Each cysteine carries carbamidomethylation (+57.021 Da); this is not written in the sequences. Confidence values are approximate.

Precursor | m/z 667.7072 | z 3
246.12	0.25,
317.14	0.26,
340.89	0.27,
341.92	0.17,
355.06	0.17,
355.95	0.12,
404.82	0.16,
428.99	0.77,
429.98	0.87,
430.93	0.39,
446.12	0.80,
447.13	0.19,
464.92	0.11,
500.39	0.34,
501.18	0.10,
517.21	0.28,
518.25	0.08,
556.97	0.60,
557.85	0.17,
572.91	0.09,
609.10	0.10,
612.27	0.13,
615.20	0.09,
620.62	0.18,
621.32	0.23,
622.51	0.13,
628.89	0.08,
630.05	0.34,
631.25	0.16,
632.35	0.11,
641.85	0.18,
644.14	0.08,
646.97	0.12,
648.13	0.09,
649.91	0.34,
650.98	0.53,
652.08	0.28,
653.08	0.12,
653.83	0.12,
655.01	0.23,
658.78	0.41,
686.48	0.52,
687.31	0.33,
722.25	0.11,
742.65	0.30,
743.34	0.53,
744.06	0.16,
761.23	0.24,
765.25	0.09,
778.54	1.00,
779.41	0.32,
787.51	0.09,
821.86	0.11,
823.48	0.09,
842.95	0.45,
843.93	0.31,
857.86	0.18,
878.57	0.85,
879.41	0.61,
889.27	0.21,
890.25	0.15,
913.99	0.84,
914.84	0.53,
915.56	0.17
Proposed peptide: RQAQFLLAAIQMIAEAAR, 0.99
Mods: none | Chemical formula: C88H149N27O24S | Calculated mass: 2000.0989 Da | Explained intensity: 42% | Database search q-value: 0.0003 | Precursor neutral mass: 2000.100 Da | Residues whose order the peaks leave open: R1-A3, Q4-L7
Assigned peaks: 246.12 [y2], 317.14 [y3], 446.12 [y4], 447.13 [y4+i], 464.92 [b8^2], 500.39 [b9^2], 517.21 [y5], 518.25 [y5+i], 556.97 [b10^2], 572.91 [y11^2], 686.48 [b12^2], 742.65 [b13^2], 761.23 [y7], 778.54 [b14^2], 823.48 [y15^2], 842.95 [b15^2], 878.57 [b16^2], 889.27 [y8], 890.25 [y8+i], 913.99 [b17^2]

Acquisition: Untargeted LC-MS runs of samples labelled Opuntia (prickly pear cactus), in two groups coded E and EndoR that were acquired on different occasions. The digest was prepared with trypsin. Fragmented by CID. Fragment masses are of low resolution, good to about 0.5 m/z.